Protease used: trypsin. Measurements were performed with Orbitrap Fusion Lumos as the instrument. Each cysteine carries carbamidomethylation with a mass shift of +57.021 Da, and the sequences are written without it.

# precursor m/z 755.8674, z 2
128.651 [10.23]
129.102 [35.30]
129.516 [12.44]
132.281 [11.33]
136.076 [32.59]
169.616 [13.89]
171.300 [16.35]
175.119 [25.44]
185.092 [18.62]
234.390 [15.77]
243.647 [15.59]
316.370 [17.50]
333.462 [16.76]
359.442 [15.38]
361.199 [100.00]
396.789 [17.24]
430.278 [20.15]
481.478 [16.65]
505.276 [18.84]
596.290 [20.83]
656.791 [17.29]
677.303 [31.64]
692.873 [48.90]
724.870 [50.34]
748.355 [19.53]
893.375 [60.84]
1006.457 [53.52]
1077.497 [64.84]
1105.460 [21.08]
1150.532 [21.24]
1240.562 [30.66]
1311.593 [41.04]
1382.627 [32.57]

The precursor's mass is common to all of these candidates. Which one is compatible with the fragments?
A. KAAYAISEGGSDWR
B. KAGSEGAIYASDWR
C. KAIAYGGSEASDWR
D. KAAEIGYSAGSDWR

Pick A, KAAYAISEGGSDWR.

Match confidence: 99%
Identified fragments: 136.08 = Y immonium, 175.12 = y1, 361.20 = y2, 505.28 = b5, 677.30 = y6, 893.38 = y8, 1006.46 = y9, 1077.50 = y10, 1150.53 = b12, 1240.56 = y11, 1311.59 = y12, 1382.63 = y13